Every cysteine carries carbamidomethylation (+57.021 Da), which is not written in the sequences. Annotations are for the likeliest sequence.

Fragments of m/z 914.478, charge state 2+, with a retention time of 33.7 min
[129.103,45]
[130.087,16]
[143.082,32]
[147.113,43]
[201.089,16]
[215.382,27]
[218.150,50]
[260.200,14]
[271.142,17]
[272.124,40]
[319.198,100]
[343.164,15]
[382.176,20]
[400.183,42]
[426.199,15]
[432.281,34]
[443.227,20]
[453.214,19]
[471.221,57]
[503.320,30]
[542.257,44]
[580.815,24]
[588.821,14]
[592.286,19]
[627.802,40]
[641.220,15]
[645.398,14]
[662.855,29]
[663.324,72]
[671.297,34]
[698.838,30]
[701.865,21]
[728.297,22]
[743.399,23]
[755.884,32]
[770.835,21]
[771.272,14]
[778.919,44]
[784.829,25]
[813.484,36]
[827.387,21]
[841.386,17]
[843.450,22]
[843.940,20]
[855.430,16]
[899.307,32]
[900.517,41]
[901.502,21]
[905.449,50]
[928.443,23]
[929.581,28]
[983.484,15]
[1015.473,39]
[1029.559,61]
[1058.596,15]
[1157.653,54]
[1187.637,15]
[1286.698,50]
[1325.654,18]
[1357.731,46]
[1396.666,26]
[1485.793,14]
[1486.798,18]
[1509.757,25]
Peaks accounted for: 147.113: y1 | 218.150: y2 | 319.198: y3 | 432.281: y4 | 503.320: y5 | 645.398: y7 | 813.484: y9 | 900.517: y10 | 1029.559: y11 | 1157.653: y12 | 1286.698: y13 | 1357.731: y14 | 1485.793: y16 | 743.399: y16^2 | 778.919: y17^2 | 143.082: b2 | 272.124: b3 | 343.164: b4 | 400.183: b5 | 471.221: b6 | 542.257: b7 | 671.297: b8 | 928.443: b10 | 1015.473: b11 | 592.286: b13^2 | 627.802: b14^2 | 663.324: b15^2 | 1396.666: b16 | 698.838: b16^2 | 1509.757: b17 | 129.103: y1-H2O | 130.087: y1-NH3 | 382.176: b5-H2O | 453.214: b6-H2O | 443.227: a6 | 201.089: internal AE | 271.142: internal AGAA | 1486.798: y16 M+1
Interpretation: AAEAGAAEKESPAAAAITAK 0.99
Calculated monoisotopic mass: 1826.9374 Da; Intensity explained: 70%; Bond coverage: 17 of 19; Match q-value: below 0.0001; Organism: Ectocarpus siliculosus; Stretches of unproven order: P12-A13

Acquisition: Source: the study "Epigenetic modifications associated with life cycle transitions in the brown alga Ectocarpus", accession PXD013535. The analysed material came from Ectocarpus siliculosus. Sample conditions: strain: Ec32; material: histones from isolated nuclei; extract: acid-extracted histones, SDS-PAGE gel band, protease digest. Digestion of the proteins employed trypsin. MS/MS on Q Exactive HF-X, fragmentation by HCD.